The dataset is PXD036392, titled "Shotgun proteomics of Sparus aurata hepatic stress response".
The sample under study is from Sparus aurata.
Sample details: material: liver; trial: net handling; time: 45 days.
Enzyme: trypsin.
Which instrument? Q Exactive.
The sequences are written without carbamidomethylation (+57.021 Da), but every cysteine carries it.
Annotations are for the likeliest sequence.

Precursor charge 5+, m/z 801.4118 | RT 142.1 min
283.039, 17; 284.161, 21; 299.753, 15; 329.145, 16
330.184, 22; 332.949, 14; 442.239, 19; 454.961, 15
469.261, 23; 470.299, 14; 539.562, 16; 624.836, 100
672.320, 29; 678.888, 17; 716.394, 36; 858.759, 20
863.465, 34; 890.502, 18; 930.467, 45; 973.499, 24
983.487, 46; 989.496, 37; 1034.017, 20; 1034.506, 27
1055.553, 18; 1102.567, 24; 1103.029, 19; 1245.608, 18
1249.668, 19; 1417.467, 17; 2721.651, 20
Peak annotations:
- 624.84: y(10)^2
- 983.49: y(16)^2
- 989.50: b(9)
- 672.32: b(6)
- 469.26: y(7)^2
- 284.16: internal-PVS
- 1034.02: y(17)^2
- 329.15: internal-AEQ
Suggested sequence: TLEAEQIFGLLPVSTLSHTPYDVQDPVDCLHVRPR
Posterior probability: 60%
Observed mass: 4002.023 Da